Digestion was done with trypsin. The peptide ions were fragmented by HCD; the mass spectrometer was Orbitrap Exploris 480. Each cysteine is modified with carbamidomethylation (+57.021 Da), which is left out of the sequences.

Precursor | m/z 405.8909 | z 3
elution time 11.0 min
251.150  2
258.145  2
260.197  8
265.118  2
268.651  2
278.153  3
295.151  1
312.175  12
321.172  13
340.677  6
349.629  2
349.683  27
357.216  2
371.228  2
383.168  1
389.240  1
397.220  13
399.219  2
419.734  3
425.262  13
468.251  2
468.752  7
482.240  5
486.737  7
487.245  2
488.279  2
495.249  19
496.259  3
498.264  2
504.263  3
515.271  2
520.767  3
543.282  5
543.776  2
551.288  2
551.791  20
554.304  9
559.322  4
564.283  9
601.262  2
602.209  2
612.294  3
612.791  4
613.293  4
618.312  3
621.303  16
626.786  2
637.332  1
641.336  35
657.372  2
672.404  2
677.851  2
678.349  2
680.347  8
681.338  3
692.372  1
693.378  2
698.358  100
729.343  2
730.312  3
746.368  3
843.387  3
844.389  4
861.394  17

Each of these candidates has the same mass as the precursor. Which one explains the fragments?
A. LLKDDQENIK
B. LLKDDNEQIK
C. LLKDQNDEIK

Answer C: LLKDQNDEIK.

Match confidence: 0.99
Identified fragments:
- 260.197: y2
- 389.240: y3
- 504.263: y4
- 618.312: y5
- 746.368: y6
- 861.394: y7
- 495.249: y8²⁺
- 551.791: y9²⁺
- 371.228: y3-H2O
- 487.245: y4-NH3
- 729.343: y6-NH3
- 843.387: y7-H2O
- 486.737: y8-NH3²⁺
- 543.282: y9-NH3²⁺
- 357.216: int(LKD)